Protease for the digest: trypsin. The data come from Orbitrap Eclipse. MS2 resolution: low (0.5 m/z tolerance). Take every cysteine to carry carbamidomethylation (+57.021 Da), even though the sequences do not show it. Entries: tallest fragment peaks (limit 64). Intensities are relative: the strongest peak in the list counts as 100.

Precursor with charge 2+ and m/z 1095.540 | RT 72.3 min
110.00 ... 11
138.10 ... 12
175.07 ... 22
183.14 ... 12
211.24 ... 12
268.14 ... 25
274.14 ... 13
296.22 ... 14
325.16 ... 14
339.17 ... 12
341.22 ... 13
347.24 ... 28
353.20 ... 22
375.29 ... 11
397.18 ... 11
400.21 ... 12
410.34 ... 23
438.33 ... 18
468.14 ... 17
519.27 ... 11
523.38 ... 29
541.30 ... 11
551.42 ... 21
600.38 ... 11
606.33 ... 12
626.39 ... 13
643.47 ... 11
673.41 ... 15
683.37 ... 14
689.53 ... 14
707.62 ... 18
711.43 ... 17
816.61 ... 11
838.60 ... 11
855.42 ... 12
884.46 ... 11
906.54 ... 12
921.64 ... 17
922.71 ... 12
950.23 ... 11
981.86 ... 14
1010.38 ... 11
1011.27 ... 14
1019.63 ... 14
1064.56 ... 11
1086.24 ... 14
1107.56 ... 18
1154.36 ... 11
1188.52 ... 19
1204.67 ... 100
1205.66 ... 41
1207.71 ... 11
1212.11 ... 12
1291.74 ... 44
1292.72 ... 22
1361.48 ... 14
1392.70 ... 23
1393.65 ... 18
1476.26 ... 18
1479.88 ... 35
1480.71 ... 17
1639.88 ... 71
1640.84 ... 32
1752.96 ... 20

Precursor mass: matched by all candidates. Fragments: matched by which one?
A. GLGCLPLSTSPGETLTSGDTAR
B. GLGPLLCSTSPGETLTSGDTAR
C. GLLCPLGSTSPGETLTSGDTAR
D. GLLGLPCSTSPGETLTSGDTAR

B: GLGPLLCSTSPGETLTSGDTAR. Count the b and y ions that match: 14 for A, 19 for B, 14 for C and 16 for D.

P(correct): 0.99
Peak labels: y1 = 175.07, y3 = 347.24, y5 = 519.27, y6 = 606.33, y7 = 707.62, y9 = 921.64, y11 = 1107.56, y12 = 1204.67, y13 = 1291.74, y14 = 1392.70, y15 = 1479.88, y16 = 1639.88, y17 = 1752.96, b4 = 325.16, b5 = 438.33, b6 = 551.42, b7 = 711.43, a5 = 410.34, a6 = 523.38, a7 = 683.37, y9 isotope = 922.71, y12 isotope = 1205.66, y13 isotope = 1292.72, y14 isotope = 1393.65, y15 isotope = 1480.71, y16 isotope = 1640.84